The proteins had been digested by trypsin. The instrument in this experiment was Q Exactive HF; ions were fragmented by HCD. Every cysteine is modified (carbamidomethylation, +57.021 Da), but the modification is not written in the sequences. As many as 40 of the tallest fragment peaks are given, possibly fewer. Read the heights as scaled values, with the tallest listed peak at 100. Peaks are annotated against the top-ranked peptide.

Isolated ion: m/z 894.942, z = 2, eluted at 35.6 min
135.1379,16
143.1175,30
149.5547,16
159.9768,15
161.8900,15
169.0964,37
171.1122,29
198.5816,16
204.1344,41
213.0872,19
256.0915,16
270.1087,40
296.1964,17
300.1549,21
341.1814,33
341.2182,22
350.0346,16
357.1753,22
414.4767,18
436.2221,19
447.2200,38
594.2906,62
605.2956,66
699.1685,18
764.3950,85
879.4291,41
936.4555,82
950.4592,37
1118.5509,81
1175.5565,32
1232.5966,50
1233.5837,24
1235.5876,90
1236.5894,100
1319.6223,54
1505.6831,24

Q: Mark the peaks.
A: 204.1344 -> y2, 447.2200 -> y4, 594.2906 -> y5, 764.3950 -> y7, 879.4291 -> y8, 950.4592 -> y9, 1118.5509 -> y11, 1175.5565 -> y12, 1232.5966 -> y13, 1319.6223 -> y14, 1505.6831 -> y16, 171.1122 -> b2, 341.2182 -> b4, 143.1175 -> a2, 169.0964 -> internal-PA, 300.1549 -> internal-IGE, 357.1753 -> internal-ADGL

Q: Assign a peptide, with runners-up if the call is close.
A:
1) GIIGESGGPAADGLFNEGK (prob. 99%)